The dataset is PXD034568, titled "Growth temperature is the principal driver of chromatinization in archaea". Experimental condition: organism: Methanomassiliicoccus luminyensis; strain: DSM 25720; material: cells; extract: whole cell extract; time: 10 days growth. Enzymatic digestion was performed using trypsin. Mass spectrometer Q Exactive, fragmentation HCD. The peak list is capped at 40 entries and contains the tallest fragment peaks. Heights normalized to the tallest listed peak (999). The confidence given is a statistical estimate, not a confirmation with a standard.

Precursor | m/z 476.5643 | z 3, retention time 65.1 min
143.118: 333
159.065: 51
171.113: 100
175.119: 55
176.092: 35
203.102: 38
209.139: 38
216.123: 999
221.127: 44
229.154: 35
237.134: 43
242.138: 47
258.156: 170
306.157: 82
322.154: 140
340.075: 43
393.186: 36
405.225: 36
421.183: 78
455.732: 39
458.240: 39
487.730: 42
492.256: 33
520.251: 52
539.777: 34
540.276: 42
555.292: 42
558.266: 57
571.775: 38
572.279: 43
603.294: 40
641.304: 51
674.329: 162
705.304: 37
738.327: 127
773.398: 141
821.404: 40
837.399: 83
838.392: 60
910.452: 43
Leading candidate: AVDPAHVAM(ox)VDMR
How sure: almost certain
Next best: n/a
Mods: oxidation on M9
Elemental formula: C59H98N18O19S2
Calculated monoisotopic mass: 1426.6697 Da
Mass error: +1.0 ppm
Bond coverage: 9 of 12
From protein: DNA polymerase sliding clamp (pcn, R9TC77)
Protein positions: 38-50
Neutral mass: 1426.671 Da
Residues the ladder does not order: A1-V2, P4-A5, A8-M9
Matched peaks: y1 (175.12), y2 (306.16), y3 (421.18), y4 (520.25), y6 (738.33), y7 (837.40), y8++ (487.73), y10++ (571.78), b2 (171.11), y5-CH4SO (603.29), y6-CH4SO (674.33), y7-CH4SO (773.40), y8-CH4SO (910.45), y8-CH4SO++ (455.73), y10-CH4SO++ (539.78), a2 (143.12), internal-PAHV (405.23), y10-CH4SO++ iso1 (540.28), y10++ iso1 (572.28)